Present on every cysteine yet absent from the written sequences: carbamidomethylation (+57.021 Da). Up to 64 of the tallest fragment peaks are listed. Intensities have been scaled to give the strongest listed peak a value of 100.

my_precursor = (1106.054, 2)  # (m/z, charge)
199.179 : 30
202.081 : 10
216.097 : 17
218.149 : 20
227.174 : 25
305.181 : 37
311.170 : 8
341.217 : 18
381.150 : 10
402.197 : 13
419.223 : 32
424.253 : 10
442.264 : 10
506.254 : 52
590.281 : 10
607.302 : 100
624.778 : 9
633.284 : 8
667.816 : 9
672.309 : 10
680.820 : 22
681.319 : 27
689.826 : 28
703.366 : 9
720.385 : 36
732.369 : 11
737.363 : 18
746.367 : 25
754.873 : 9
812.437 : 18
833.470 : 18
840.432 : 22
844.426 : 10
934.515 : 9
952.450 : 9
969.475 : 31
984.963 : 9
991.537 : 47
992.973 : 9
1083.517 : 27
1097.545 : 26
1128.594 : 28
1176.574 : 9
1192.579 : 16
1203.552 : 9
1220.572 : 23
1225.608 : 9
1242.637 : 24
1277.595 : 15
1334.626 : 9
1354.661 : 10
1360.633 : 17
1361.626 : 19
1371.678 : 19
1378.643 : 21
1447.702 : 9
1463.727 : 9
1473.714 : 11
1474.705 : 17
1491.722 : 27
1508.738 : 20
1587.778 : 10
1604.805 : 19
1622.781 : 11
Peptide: ILNTFNHENHGTLITSNSAK (confident)
Mods: none
Calculated monoisotopic mass: 2210.1080 Da
Share of listed intensity explained: 92%
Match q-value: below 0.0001
Taxon: Flavobacterium johnsoniae
Order taken from the database: A19-K20
Fragment matches:
- a(2), 199.179
- internal-SN, 202.081
- internal-NT, 216.097
- y(2), 218.149
- b(2), 227.174
- y(3), 305.181
- b(3), 341.217
- internal-NHE, 381.150
- y(4)-17, 402.197
- y(4), 419.223
- b(4)-18, 424.253
- b(4), 442.264
- y(5), 506.254
- y(6)-17, 590.281
- y(6), 607.302
- b(12)-18^2+, 680.820
- b(12)-18^2+ M+1, 681.319
- b(12)^2+, 689.826
- y(7), 720.385
- b(13)-18^2+, 737.363
- b(13)^2+, 746.367
- y(14)^2+, 754.873
- a(7), 812.437
- y(8), 833.470
- b(7), 840.432
- b(15)-18^2+, 844.426
- y(9), 934.515
- b(8)-17, 952.450
- b(8), 969.475
- y(10), 991.537
- y(18)^2+, 992.973
- b(9), 1083.517
- p-17^2+, 1097.545
- y(11), 1128.594
- a(10), 1192.579
- b(10)-17, 1203.552
- b(10), 1220.572
- y(12)-17, 1225.608
- y(12), 1242.637
- b(11), 1277.595
- y(13)-17, 1354.661
- b(12)-18, 1360.633
- b(12)-17, 1361.626
- y(13), 1371.678
- b(12), 1378.643
- a(13), 1463.727
- b(13)-18, 1473.714
- b(13)-17, 1474.705
- b(13), 1491.722
- y(14), 1508.738
- b(14)-17, 1587.778
- b(14), 1604.805
- y(15), 1622.781

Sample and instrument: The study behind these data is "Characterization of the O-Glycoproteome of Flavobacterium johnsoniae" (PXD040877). Sample organism: Flavobacterium johnsoniae UW101. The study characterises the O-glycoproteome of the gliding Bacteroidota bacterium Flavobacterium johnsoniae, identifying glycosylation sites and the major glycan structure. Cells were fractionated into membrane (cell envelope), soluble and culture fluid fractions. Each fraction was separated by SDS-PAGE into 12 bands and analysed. The sample: strain: UW101; material: soluble fraction; extract: SDS-PAGE gel bands, trypsin digest. Digestion enzyme: trypsin. Mass spectrometer used: Orbitrap Fusion Lumos.